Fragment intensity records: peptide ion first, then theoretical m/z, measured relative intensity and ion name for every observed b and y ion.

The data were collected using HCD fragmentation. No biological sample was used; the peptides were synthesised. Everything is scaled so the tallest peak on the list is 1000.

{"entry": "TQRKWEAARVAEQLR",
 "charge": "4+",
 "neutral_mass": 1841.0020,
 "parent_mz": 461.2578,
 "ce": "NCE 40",
 "peaks": [[175.119,602,"y1"],[230.114,70,"b2"],[288.203,108,"y2"],[350.698,74,"b5²⁺"],[376.540,29,"b9³⁺"],[386.215,105,"b3"],[415.219,31,"b6²⁺"],[416.262,250,"y3"],[436.259,48,"y7²⁺"],[471.778,232,"y8²⁺"],[476.257,29,"b12³⁺"],[486.272,20,"y12³⁺"],[507.296,1000,"y9²⁺"],[514.310,250,"b4"],[538.306,197,"y13³⁺"],[545.304,186,"y4"],[564.307,55,"b9²⁺"],[571.817,969,"y10²⁺"],[580.992,308,"y14³⁺"],[616.341,365,"y5"],[649.360,47,"b11²⁺"],[664.857,295,"y11²⁺"],[700.389,69,"b5"],[713.881,53,"b12²⁺"],[715.410,285,"y6"],[728.905,112,"y12²⁺"],[777.910,25,"b13²⁺"],[829.432,16,"b6"]]}

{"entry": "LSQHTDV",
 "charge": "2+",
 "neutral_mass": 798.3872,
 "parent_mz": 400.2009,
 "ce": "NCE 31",
 "peaks": [[118.086,260,"y1"],[201.123,248,"b2"],[233.113,123,"y2"],[334.161,93,"y3"],[341.661,64,"b6²⁺"],[343.659,12,"y6²⁺"],[466.241,76,"b4"],[471.220,1000,"y4"],[567.289,25,"b5"],[599.278,94,"y5"],[682.315,171,"b6"],[686.310,978,"y6"]]}

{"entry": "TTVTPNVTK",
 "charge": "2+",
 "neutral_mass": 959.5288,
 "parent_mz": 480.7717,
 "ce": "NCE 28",
 "peaks": [[147.113,43,"y1"],[203.103,458,"b2"],[248.160,42,"y2"],[279.666,35,"y5²⁺"],[302.171,38,"b3"],[347.229,23,"y3"],[379.724,19,"y7²⁺"],[403.219,40,"b4"],[430.248,19,"y8²⁺"],[461.272,31,"y4"],[558.325,664,"y5"],[659.372,715,"y6"],[713.383,16,"b7"],[758.441,1000,"y7"],[859.488,79,"y8"]]}

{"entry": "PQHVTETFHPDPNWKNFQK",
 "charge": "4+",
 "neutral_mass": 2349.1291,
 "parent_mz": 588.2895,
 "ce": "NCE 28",
 "peaks": [[147.113,45,"y1"],[226.119,120,"b2"],[275.171,5,"y2"],[332.692,5,"y5²⁺"],[363.178,42,"b3"],[397.196,6,"b7²⁺"],[422.240,7,"y3"],[430.535,8,"b11³⁺"],[462.246,21,"b4"],[470.902,21,"y11³⁺"],[482.754,6,"y7²⁺"],[531.280,350,"y8²⁺"],[536.283,52,"y4"],[539.259,59,"b9²⁺"],[553.607,24,"y13³⁺"],[588.793,1000,"y9²⁺"],[630.304,25,"y15³⁺"],[637.320,146,"y10²⁺"],[645.299,174,"b11²⁺"],[663.327,30,"y16³⁺"],[664.378,33,"y5"],[692.336,7,"b6"],[705.849,22,"y11²⁺"],[709.013,185,"y17³⁺"],[750.847,36,"b13²⁺"],[829.907,20,"y13²⁺"],[843.887,28,"b14²⁺"],[850.457,24,"y6"],[940.452,28,"b8"],[944.952,54,"y15²⁺"],[994.487,9,"y16²⁺"],[1061.553,38,"y8"],[1077.511,7,"b9"]]}

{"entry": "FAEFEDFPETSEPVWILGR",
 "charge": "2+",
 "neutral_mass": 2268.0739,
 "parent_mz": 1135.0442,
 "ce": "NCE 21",
 "peaks": [[175.119,34,"y1"],[219.113,27,"b2"],[232.140,199,"y2"],[345.224,245,"y3"],[348.155,91,"b3"],[458.309,164,"y4"],[495.224,72,"b4"],[624.266,105,"b5"],[644.388,140,"y5"],[692.367,17,"y12²⁺"],[739.293,238,"b6"],[743.456,7,"y6"],[765.901,25,"y13²⁺"],[840.509,294,"y7"],[886.362,551,"b7"],[887.936,8,"y15²⁺"],[961.470,63,"y16²⁺"],[969.552,84,"y8"],[983.415,21,"b8"],[1025.991,36,"y17²⁺"],[1056.584,125,"y9"],[1112.457,43,"b9"],[1157.631,90,"y10"],[1213.505,48,"b10"],[1286.674,41,"y11"],[1300.537,36,"b11"],[1383.727,1000,"y12"],[1429.579,80,"b12"],[1526.632,6,"b13"],[1530.795,119,"y13"],[1625.701,30,"b14"],[1645.822,89,"y14"],[1774.865,40,"y15"],[1811.780,22,"b15"],[1924.864,28,"b16"]]}

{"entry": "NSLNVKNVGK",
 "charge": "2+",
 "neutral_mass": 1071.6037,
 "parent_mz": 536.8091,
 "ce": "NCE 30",
 "peaks": [[147.113,257,"y1"],[202.082,527,"b2"],[204.134,377,"y2"],[303.203,84,"y3"],[315.166,308,"b3"],[379.730,111,"y7²⁺"],[417.246,281,"y4"],[429.209,172,"b4"],[436.272,438,"y8²⁺"],[479.788,603,"y9²⁺"],[545.341,419,"y5"],[644.409,307,"y6"],[656.373,17,"b6"],[758.452,1000,"y7"],[770.416,76,"b7"],[869.484,120,"b8"],[871.536,438,"y8"],[926.505,63,"b9"],[958.568,67,"y9"]]}

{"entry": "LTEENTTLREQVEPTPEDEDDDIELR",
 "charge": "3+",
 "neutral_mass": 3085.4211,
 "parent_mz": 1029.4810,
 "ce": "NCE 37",
 "peaks": [[175.119,437,"y1"],[215.139,224,"b2"],[288.203,630,"y2"],[344.182,64,"b3"],[417.246,165,"y3"],[530.330,801,"y4"],[594.299,61,"b10²⁺"],[645.357,552,"y5"],[673.291,505,"y11²⁺"],[760.384,473,"y6"],[875.411,333,"y7"],[1004.453,460,"y8"],[1058.548,71,"b9"],[1092.998,54,"y18²⁺"],[1119.480,719,"y9"],[1187.590,127,"b10"],[1248.523,320,"y10"],[1250.588,54,"y21²⁺"],[1307.609,85,"y22²⁺"],[1315.649,211,"b11"],[1345.575,1000,"y11"],[1414.717,90,"b12"],[1436.652,84,"y24²⁺"],[1446.623,155,"y12"]]}

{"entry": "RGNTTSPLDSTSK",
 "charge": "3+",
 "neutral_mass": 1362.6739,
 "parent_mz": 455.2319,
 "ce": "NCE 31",
 "peaks": [[147.113,96,"y1"],[214.130,54,"b2"],[234.145,113,"y2"],[265.638,12,"b5²⁺"],[269.129,34,"y5²⁺"],[325.671,77,"y6²⁺"],[328.173,198,"b3"],[335.193,76,"y3"],[374.198,817,"y7²⁺"],[417.714,64,"y8²⁺"],[422.225,251,"y4"],[429.220,344,"b4"],[468.238,55,"y9²⁺"],[515.252,12,"b10²⁺"],[518.761,43,"y10²⁺"],[530.268,231,"b5"],[537.251,605,"y5"],[617.300,539,"b6"],[650.336,497,"y6"],[747.388,1000,"y7"],[834.420,349,"y8"]]}

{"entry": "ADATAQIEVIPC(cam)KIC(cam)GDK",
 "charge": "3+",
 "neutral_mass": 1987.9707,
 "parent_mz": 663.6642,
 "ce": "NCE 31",
 "peaks": [[147.113,75,"y1"],[187.071,323,"b2"],[240.100,13,"y4²⁺"],[258.108,111,"b3"],[262.140,12,"y2"],[319.161,43,"y3"],[359.156,66,"b4"],[430.193,50,"b5"],[479.192,96,"y4"],[489.231,281,"y8²⁺"],[545.773,52,"y9²⁺"],[558.252,47,"b6"],[592.276,90,"y5"],[595.307,20,"y10²⁺"],[659.828,83,"y11²⁺"],[716.370,157,"y12²⁺"],[720.371,66,"y6"],[780.400,107,"y13²⁺"],[815.918,273,"y14²⁺"],[866.442,119,"y15²⁺"],[880.402,24,"y7"],[901.961,97,"y16²⁺"],[977.454,1000,"y8"],[1090.538,197,"y9"],[1189.607,80,"y10"],[1318.649,137,"y11"],[1431.733,53,"y12"]]}

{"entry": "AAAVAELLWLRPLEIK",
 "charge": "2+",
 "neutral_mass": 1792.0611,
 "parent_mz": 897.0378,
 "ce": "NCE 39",
 "peaks": [[143.081,514,"b2"],[147.113,260,"y1"],[214.119,1000,"b3"],[260.197,188,"y2"],[313.187,236,"b4"],[384.224,87,"b5"],[513.267,159,"b6"],[599.376,222,"y5"],[626.351,115,"b7"],[755.477,177,"y6"],[868.561,264,"y7"],[1054.641,555,"y8"],[1167.725,503,"y9"],[1194.699,77,"b11"],[1280.809,441,"y10"],[1409.851,309,"y11"],[1480.889,627,"y12"],[1533.879,128,"b14"],[1579.957,78,"y13"]]}

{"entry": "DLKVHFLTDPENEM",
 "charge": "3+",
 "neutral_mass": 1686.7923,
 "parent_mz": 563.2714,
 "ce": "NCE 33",
 "peaks": [[150.058,909,"y1"],[229.118,89,"b2"],[279.101,70,"y2"],[297.174,16,"b5²⁺"],[357.213,52,"b3"],[370.708,79,"b6²⁺"],[393.144,40,"y3"],[427.250,61,"b7²⁺"],[456.282,135,"b4"],[477.774,143,"b8²⁺"],[535.287,1000,"b9²⁺"],[583.814,179,"b10²⁺"],[593.341,233,"b5"],[648.335,292,"b11²⁺"],[705.357,149,"b12²⁺"],[740.409,154,"b6"],[769.878,52,"b13²⁺"],[853.493,152,"b7"],[954.541,130,"b8"],[1069.568,487,"b9"],[1295.663,68,"b11"],[1409.706,16,"b12"]]}

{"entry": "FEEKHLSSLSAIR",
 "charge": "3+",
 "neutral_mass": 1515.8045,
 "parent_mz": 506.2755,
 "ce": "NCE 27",
 "peaks": [[175.119,142,"y1"],[223.640,28,"y4²⁺"],[277.118,409,"b2"],[280.182,33,"y5²⁺"],[288.203,68,"y2"],[336.161,107,"b5²⁺"],[359.240,180,"y3"],[367.214,33,"y7²⁺"],[392.703,290,"b6²⁺"],[406.161,47,"b3"],[423.756,38,"y8²⁺"],[436.219,373,"b7²⁺"],[446.272,1000,"y4"],[479.735,206,"b8²⁺"],[492.285,378,"y9²⁺"],[534.256,39,"b4"],[536.277,194,"b9²⁺"],[556.333,173,"y10²⁺"],[559.356,303,"y5"],[579.793,56,"b10²⁺"],[615.312,31,"b11²⁺"],[620.854,744,"y11²⁺"],[646.388,660,"y6"],[671.315,184,"b5"],[671.854,25,"b12²⁺"],[685.375,653,"y12²⁺"],[733.420,828,"y7"],[784.399,74,"b6"],[846.504,150,"y8"],[871.431,31,"b7"],[958.463,55,"b8"],[983.563,71,"y9"]]}

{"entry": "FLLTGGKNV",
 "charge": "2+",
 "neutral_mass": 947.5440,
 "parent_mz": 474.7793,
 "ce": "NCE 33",
 "peaks": [[118.086,46,"y1"],[232.129,82,"y2"],[261.160,1000,"b2"],[288.161,13,"y6²⁺"],[360.224,123,"y3"],[374.244,58,"b3"],[417.246,92,"y4"],[474.267,401,"y5"],[575.315,699,"y6"],[589.334,52,"b6"],[688.399,649,"y7"],[801.483,128,"y8"],[831.472,38,"b8"]]}

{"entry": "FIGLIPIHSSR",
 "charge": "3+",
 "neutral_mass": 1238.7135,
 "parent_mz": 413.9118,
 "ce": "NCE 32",
 "peaks": [[175.119,29,"y1"],[243.625,185,"y4²⁺"],[261.160,54,"b2"],[262.151,17,"y2"],[300.167,43,"y5²⁺"],[318.181,21,"b3"],[348.693,555,"y6²⁺"],[349.183,252,"y3"],[405.235,64,"y7²⁺"],[431.265,5,"b4"],[461.777,1,"y8²⁺"],[486.242,314,"y4"],[490.288,18,"y9²⁺"],[544.349,2,"b5"],[599.326,93,"y5"],[696.379,1000,"y6"],[809.463,36,"y7"],[922.547,2,"y8"],[979.568,7,"y9"]]}